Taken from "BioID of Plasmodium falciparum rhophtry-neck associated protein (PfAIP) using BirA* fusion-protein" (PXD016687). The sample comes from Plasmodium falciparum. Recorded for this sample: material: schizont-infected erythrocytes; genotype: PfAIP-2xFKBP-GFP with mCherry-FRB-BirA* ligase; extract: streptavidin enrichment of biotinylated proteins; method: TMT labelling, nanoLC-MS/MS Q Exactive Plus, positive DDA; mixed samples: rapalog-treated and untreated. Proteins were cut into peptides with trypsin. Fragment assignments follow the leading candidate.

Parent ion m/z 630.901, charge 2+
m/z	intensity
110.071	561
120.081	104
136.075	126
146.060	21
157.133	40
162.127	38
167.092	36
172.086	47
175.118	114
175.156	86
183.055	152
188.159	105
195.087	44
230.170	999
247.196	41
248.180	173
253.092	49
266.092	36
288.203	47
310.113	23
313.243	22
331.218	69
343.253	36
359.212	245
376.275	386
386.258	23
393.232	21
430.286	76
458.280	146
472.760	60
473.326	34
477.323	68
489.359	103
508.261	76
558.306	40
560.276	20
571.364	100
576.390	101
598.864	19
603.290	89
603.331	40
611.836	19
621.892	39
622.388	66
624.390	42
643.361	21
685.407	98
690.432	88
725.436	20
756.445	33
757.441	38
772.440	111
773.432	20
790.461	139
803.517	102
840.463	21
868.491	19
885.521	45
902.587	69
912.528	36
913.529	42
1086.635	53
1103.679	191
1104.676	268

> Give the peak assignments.
230.17 (whole tag); 331.22 (a1); 359.21 (b1); 376.28 (y1); 430.29 (a2); 458.28 (b2); 489.36 (y2); 571.36 (b3); 576.39 (y3); 621.89 (prec-H2O++); 622.39 (prec-NH3++); 685.41 (b4); 690.43 (y4); 772.44 (b5); 803.52 (y5); 868.49 (b6-NH3); 885.52 (b6); 902.59 (y6)

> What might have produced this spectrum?
- (+229.16)-EVLNSIK(+229.16), 0.98

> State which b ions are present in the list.
b1, b2, b3, b4, b5 and b6.